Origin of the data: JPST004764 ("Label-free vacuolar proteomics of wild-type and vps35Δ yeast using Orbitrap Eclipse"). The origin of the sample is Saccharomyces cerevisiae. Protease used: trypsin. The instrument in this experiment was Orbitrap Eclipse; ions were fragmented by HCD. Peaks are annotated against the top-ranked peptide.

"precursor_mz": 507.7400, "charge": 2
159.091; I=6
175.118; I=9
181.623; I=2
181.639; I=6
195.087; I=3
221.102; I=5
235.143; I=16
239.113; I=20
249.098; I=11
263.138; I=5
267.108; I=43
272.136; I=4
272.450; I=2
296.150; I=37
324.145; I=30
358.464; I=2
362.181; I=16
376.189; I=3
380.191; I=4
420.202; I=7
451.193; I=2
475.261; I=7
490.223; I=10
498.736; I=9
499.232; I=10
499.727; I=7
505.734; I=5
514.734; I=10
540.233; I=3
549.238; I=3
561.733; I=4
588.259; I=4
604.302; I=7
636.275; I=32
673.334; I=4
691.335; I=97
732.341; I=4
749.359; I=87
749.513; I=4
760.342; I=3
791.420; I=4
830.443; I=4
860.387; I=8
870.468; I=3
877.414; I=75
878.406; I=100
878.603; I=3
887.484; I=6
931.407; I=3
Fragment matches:
175.118 y1 +R
376.189 y3 +NS
475.261 y4 +V
604.302 y5 +E
691.335 y6 +S
877.414 y7 +W
324.145 b2 +HW
860.387 y7-NH3
296.150 a2
498.736 prec-H2O²⁺
159.091 immonium W
Top hit: HWSEVNSR
Chance of being right: 99%
Formula: C43H63N15O14 | Calculated mass: 1013.4679 Da | Error: -2.4 ppm | Bonds covered: 6 of 7